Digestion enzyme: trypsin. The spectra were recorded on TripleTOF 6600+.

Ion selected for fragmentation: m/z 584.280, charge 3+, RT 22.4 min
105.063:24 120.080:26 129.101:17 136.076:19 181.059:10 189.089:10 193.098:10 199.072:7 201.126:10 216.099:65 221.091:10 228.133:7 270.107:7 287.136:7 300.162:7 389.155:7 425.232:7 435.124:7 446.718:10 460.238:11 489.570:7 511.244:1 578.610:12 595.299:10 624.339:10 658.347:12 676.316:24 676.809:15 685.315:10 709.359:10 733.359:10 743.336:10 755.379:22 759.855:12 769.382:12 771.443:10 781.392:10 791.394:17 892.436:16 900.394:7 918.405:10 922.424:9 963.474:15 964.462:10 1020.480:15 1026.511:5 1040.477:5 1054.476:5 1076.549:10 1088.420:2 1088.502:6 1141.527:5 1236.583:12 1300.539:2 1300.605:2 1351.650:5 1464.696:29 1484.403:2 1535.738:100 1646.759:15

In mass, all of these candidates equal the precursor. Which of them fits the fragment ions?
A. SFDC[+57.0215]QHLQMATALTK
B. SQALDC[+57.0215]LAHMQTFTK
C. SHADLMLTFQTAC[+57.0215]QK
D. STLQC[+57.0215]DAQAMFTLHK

B.

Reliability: 99%
Peak labels: immonium F 120.080 | y1-H2O 129.101 | b2-NH3 199.072 | b2 216.099 | b3-NH3 270.107 | b3 287.136 | y7^2 446.718 | prec-NH3^3 578.610 | y5 624.339 | y11^2 676.316 | b13-H2O^2 743.336 | y6 755.379 | y13-NH3^2 759.855 | y7 892.436 | y8 963.474 | y9 1076.549 | y10 1236.583 | y12 1464.696 | y13 1535.738 | y14-NH3 1646.759